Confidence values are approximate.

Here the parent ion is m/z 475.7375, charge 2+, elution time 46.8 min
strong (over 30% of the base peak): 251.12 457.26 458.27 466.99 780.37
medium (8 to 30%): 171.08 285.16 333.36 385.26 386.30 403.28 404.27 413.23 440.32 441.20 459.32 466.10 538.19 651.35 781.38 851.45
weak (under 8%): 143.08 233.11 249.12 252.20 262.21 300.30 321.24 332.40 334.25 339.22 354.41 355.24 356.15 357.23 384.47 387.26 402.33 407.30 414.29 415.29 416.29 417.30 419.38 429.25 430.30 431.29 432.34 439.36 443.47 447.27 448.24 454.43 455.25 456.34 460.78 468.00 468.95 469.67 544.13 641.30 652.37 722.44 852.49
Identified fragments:
- 407.30: y3 +MEK
- 538.19: y4 +M
- 651.35: y5 +I
- 780.37: y6 +E
- 851.45: y7 +A
- 171.08: b2 +VA
- 300.30: b3 +E
- 413.23: b4 +I
- 143.08: a2
- 385.26: a4
- 466.99: p-H2O 2+
- 652.37: y5 isotope
- 781.38: y6 isotope
- 852.49: y7 isotope
Leading candidate: VAEIMMEK, 98%
Calculated mass: 949.4613 Da
Precursor error: -0.9 ppm
Cleavages seen: 5 of 7
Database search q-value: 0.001
Protein: Glycerol-3-phosphate dehydrogenase (glpA, A5JJM3)
Residues: 496-503
Order not fixed by the main ion series: M6-K8

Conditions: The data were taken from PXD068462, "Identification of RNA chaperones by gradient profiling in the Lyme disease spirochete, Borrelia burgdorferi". Species: Borreliella burgdorferi. Sample conditions: run type: fraction series; strain: B31-5A4; material: cell lysate; medium: BSK-II medium; extract: glycerol gradient 10-40% fraction; fraction: fraction 5. Peptides were produced with trypsin as the protease. The fragmentation method was CID, and the measurements were made on LTQ Orbitrap Velos. Fragment tolerance: 0.5 m/z.